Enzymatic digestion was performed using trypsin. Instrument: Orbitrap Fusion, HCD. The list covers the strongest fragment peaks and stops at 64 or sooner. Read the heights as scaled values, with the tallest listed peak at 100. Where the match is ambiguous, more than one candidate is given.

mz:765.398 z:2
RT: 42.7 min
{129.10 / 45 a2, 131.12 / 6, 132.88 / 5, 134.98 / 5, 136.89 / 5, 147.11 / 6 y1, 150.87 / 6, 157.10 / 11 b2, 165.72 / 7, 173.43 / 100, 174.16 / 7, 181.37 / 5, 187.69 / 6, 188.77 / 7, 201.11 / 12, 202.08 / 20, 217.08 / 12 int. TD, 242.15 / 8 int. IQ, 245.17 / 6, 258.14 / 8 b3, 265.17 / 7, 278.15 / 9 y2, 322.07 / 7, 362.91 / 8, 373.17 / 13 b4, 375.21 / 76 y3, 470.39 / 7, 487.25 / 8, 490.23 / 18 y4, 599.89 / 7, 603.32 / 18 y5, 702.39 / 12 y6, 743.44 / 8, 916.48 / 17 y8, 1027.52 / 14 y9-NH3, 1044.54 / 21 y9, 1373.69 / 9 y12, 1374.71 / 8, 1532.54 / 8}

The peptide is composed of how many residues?
A total of 14 residues.

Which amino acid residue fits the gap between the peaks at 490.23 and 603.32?
The difference is 113.09, which corresponds to leucine or isoleucine (L/I), residue mass 113.08.

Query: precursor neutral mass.
Subtract 1.00728 from the m/z and multiply the result by 2: 1528.781 Da.

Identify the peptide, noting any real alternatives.
GVTDIQDVVLDPMK, firm

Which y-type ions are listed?
y1, y2, y3, y4, y5, y6, y8, y9 and y12.